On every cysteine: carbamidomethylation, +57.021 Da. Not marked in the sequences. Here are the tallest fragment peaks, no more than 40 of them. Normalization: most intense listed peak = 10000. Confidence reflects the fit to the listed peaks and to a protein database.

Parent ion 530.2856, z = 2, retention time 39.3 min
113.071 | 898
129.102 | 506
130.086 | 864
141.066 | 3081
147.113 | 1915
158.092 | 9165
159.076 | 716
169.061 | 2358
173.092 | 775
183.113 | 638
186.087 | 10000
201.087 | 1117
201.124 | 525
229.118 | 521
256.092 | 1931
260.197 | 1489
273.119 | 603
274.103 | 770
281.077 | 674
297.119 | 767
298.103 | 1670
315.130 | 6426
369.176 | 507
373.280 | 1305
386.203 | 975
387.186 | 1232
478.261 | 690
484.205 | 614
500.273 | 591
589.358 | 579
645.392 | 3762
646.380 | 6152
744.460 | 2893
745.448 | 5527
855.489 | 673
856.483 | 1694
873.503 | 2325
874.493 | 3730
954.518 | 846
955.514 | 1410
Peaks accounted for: 186.087 b2 | 158.092 a2 | 315.130 b3 | 646.380 y6 | 745.448 y7 | 874.493 y8 | 141.066 int(GT-H2O) | 169.061 b2-NH3 | 256.092 int(GTN[+0.9840]-H2O) | 147.113 y1 | 856.483 y8-H2O | 298.103 b3-NH3 | 260.197 y2 | 373.280 y3 | 387.186 int(EVGT) | 201.087 int(AE) | 130.086 y1-NH3 | 173.092 int(AE-CO) | 274.103 int(GTN[+0.9840]) | 297.119 b3-H2O | 159.076 int(GT) | 589.358 y5 | 201.124 int(EV-CO) | 229.118 int(EV) | 129.102 y1-H2O
Proposed sequence: NAEVGTN[+0.9840]LIK [0.99]
Calculated monoisotopic mass: 1058.5608 Da
Backbone bonds with an ion: 7 of 9
From protein: Beta,beta-carotene 15,15'-dioxygenase (BCO1, Q9HAY6)
Protein positions: 368-377
Organism: Homo sapiens
Observed mass: 1058.557 Da
Residues the ladder does not order: N1-A2, T6-N7

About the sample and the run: The sample derives from Homo sapiens. Protease: trypsin. How were the ions fragmented? By HCD.